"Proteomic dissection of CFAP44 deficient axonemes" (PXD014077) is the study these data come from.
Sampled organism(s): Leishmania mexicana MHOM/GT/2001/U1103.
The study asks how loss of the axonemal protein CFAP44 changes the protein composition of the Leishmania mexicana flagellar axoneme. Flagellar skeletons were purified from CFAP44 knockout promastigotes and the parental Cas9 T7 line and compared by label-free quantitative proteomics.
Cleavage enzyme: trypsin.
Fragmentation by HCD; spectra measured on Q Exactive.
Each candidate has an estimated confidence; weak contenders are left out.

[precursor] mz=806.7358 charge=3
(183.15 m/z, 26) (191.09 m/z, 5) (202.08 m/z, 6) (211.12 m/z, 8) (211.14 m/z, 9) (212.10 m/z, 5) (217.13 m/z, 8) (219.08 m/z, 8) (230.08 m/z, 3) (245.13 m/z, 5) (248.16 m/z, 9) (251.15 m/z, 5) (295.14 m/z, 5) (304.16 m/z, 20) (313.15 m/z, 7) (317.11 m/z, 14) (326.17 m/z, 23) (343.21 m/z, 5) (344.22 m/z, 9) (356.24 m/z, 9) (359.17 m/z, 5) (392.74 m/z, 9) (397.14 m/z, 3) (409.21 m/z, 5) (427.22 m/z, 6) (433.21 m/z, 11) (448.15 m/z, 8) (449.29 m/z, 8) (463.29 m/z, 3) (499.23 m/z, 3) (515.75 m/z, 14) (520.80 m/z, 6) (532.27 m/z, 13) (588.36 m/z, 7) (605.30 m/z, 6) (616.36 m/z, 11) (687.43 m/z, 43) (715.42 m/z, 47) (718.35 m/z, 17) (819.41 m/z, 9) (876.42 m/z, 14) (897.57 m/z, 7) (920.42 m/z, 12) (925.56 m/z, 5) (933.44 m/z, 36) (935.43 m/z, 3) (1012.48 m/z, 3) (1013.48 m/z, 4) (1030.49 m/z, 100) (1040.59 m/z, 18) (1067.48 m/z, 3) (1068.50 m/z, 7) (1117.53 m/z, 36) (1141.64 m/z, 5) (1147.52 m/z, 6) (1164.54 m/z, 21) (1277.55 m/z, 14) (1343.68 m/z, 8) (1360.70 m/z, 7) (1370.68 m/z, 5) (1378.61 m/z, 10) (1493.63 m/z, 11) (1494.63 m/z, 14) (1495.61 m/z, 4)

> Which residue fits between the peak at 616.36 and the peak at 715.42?
Delta = 99.06; match: valine (V) (residue mass 99.07).

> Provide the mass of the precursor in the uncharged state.
The calculation (m/z − 1.00728) × 3 returns 2417.186 Da.

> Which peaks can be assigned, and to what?
mz,ion
304.16,y(2) +ER
433.21,y(3) +E
532.27,y(4) +V
718.35,y(5) +W
876.42,y(7) +GT
933.44,y(8) +G
1030.49,y(9) +P
515.75,y(9)(2+)
1117.53,y(10) +S
1277.55,y(11) +C(cam)
1378.61,y(12) +T
1493.63,y(13) +D
356.24,b(3) +ARK
616.36,b(5) +PY
715.42,b(6) +V
925.56,b(8) +PI
463.29,b(8)(2+)
1040.59,b(9) +D
520.80,b(9)(2+)
1141.64,b(10) +T
1012.48,y(9)-18
211.12,b(2)-17
1370.68,b(12)-18
588.36,a(5)
687.43,a(6)
897.57,a(8)
183.15,int. PI-28
211.14,int. PI
212.10,int. PGG
313.15,int. PGGT
326.17,int. PID
427.22,int. PIDT
499.23,int. PGGTW
1494.63,y(13) isotope

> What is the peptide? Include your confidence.
- ARKPYVPIDTC(cam)SPGGTWVEER: 0.99
Likely interfering peptide: MSNDPFNSNGNWTK (2+), giving b(2) 219.08, y(2) 248.16, b(4) 448.15, y(5) 605.30, y(8) 920.42, y(9) 1067.48, y(10) 1164.54